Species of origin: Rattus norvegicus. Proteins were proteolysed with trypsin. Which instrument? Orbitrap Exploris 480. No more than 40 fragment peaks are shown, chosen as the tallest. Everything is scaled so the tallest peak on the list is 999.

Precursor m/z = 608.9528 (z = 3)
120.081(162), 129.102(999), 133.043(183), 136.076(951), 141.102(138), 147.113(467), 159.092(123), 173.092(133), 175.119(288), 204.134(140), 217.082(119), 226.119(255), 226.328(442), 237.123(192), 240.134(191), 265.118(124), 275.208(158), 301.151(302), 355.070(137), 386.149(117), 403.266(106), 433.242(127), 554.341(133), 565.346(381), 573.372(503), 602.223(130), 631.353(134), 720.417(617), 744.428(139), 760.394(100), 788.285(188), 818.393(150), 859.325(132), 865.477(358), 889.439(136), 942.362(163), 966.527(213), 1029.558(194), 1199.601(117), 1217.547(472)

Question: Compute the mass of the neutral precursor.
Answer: A neutral mass of 1823.837 Da follows from (m/z − 1.00728) × 3.

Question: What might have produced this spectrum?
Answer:
1) C[Carbamidomethyl]PQSEEGATYEGIQKK (0.99)

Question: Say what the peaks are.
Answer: 147.113 = y1+; 275.208 = y2+; 403.266 = y3+; 573.372 = y5+; 865.477 = y7+; 433.242 = y7++; 966.527 = y8+; 386.149 = b3+; 602.223 = b5+; 788.285 = b7+; 859.325 = b8+; 129.102 = y1-H2O+; 942.362 = b9-H2O+; 133.043 = a1+; 136.076 = Imm-Y